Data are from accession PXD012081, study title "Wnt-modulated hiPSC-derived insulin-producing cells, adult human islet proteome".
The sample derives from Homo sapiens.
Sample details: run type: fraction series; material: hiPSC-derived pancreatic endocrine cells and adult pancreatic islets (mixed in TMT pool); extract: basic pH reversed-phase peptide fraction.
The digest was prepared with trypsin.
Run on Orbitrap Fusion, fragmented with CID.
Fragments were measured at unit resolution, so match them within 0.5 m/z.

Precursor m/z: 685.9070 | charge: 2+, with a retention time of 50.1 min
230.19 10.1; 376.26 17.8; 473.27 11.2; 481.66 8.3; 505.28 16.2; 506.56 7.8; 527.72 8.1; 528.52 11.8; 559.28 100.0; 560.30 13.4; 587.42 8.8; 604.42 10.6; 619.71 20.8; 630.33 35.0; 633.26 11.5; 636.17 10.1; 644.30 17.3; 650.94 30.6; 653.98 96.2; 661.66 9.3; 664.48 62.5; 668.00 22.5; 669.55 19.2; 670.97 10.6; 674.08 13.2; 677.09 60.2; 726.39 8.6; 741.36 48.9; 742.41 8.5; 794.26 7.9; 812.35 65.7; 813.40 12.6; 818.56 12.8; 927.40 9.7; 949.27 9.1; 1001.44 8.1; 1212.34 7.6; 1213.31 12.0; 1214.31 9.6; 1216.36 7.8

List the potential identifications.
(+229.16)-TLDAPGPNK(+229.16)
Reliability: near certain

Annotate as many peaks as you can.
559.28: b3
812.35: y6
677.09: precursor-H2O(2+)
741.36: y5
630.33: b4
376.26: y1
644.30: y4
560.30: b3 13C
813.40: y6 13C
473.27: y2-NH3
927.40: y7
587.42: y3
742.41: y5 13C

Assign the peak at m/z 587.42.
The peak at m/z 587.42 is assigned to y3, which represents the last 3 residues (PNK), charge 1+.

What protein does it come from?
Cullin-9 (CUL9, Q8IWT3), residues 1001 to 1009.

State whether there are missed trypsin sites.
No site was missed.

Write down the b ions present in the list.
b3 and b4.